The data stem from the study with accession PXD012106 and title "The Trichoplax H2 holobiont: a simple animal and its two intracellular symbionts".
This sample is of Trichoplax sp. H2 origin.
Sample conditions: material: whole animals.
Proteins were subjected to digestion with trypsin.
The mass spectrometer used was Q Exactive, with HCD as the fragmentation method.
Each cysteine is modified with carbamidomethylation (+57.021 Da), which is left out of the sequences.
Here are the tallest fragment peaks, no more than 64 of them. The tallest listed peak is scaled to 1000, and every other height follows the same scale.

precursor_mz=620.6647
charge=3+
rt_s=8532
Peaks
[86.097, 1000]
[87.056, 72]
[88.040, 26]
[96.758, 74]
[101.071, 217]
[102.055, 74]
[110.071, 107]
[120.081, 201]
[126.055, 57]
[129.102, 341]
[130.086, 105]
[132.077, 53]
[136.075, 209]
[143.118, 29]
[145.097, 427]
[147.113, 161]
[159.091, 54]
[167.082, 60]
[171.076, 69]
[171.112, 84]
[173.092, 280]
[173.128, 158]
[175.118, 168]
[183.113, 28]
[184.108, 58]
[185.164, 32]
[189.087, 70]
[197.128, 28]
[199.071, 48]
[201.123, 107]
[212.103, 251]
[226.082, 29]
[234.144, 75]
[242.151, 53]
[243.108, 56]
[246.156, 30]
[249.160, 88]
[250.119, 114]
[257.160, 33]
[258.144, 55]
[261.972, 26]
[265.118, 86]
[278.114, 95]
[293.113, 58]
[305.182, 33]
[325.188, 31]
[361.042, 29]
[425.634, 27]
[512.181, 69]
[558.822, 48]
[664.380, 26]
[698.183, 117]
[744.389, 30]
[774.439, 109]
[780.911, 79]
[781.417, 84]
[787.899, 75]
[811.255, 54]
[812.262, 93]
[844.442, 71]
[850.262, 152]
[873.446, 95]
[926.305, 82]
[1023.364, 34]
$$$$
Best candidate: TALSIDDAGKNPTASLASK
Est. probability: 90%
PTMs: none; Elemental formula: C78H134N22O30; Mass error: +4.6 ppm; Backbone bonds with an ion: 7 of 18; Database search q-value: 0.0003; Protein match: Transformation/transcription domain-associated protein (TRIADDRAFT_23101, B3RQK5); Residues: 2419-2437; Neutral mass: 1858.972 Da
Marked peaks: [(86.097, "imm. L/I"), (87.056, "imm. N"), (88.040, "imm. D"), (129.102, "y1-H2O+"), (130.086, "y1-NH3+"), (145.097, "a2+"), (147.113, "y1+"), (173.092, "b2+"), (201.123, "y4-NH3++"), (234.144, "y2+"), (257.160, "internal AGK"), (305.182, "y3+"), (744.389, "y15++"), (774.439, "y8+"), (787.899, "y16++"), (844.442, "y17++")]